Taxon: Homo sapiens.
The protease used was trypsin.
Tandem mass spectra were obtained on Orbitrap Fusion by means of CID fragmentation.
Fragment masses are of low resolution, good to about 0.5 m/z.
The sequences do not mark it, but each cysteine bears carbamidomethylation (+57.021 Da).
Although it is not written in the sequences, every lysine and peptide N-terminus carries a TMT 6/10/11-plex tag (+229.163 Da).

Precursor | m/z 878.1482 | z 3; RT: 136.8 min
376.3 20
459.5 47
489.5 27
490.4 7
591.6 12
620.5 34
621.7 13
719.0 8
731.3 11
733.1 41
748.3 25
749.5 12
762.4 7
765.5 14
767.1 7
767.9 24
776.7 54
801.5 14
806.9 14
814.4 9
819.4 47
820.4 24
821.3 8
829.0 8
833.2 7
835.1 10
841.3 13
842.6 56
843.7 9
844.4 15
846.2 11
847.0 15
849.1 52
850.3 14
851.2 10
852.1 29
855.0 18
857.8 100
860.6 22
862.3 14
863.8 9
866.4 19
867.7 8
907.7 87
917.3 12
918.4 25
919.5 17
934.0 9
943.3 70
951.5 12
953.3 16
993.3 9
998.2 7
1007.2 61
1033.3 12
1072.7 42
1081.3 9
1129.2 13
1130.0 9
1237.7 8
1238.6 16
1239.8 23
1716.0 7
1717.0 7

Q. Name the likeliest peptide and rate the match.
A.
1) NKTDYTGPESYVAQMIK	firm

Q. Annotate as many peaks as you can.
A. 376.3 y(1), 459.5 b(4)++ or y(6)++, 489.5 y(2), 490.4 y(2) 13C, 591.6 b(6)++, 620.5 y(3), 731.3 y(4)-NH3, 733.1 b(9)++, 748.3 y(4), 749.5 y(4) 13C, 776.7 y(12)++ or b(10)++, 801.5 y(5)-H2O, 819.4 y(5), 820.4 y(5) 13C, 849.1 b(11)-H2O++, 857.8 b(11)++, 907.7 b(12)++, 917.3 b(4), 918.4 y(6), 919.5 y(6) 13C, 934.0 b(13)-H2O++, 943.3 b(13)++, 998.2 b(14)-H2O++, 1007.2 b(14)++, 1072.7 b(15)++, 1081.3 y(7), 1129.2 b(16)++, 1238.6 b(7), 1716.0 y(13), 1717.0 y(13) 13C

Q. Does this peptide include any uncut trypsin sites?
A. Number missed: 1, directly after K2.

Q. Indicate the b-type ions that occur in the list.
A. b4, b6, b7, b9, b11, b12, b13, b14, b15 and b16.

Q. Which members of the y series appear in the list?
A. y1, y2, y3, y4, y5, y6, y7 and y13.